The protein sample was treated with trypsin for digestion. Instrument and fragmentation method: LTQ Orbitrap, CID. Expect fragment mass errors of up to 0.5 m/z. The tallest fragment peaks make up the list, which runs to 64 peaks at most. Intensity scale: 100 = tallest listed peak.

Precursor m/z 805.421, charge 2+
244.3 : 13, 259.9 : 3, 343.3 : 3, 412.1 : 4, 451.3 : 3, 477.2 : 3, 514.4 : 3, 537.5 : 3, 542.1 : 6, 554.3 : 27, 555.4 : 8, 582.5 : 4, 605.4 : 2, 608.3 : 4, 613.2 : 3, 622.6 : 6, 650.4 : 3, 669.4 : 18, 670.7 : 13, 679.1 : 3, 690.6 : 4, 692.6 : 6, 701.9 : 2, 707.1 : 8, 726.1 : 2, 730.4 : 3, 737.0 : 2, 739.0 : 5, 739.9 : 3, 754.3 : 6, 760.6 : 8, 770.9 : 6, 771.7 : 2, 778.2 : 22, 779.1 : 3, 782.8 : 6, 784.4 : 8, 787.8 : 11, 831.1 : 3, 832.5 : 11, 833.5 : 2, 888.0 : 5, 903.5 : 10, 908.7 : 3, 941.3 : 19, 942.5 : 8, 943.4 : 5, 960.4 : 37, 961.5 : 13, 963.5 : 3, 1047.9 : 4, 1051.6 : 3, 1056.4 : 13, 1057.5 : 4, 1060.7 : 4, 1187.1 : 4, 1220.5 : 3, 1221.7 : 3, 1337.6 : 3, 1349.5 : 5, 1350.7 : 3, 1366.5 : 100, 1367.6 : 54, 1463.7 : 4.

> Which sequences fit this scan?
#1 LFEFIGAYDPNVPK | 99%

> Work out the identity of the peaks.
y2+ 244.3; y3+ 343.3; y5+ 554.3; y5+ isotope 555.4; b5+ 650.4; y6+ 669.4; b6+ 707.1; b7+ 778.2; b7+ isotope 779.1; y7+ 832.5; y7+ isotope 833.5; y8+ 903.5; b8+ 941.3; y9+ 960.4; y9+ isotope 961.5; b9+ 1056.4; b9+ isotope 1057.5; y11+ 1220.5; b12+ 1366.5; b12+ isotope 1367.6; b13+ 1463.7

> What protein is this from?
Rab GDP dissociation inhibitor (Tb03.48K5.180, Q582R7), residues 142 to 155.

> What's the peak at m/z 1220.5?
That's y11+ at m/z 1220.5, in other words the last 11 residues (FIGAYDPNVPK), charge 1+.

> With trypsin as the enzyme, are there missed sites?
No site was missed.

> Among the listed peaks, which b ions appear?
b5, b6, b7, b8, b9, b12 and b13.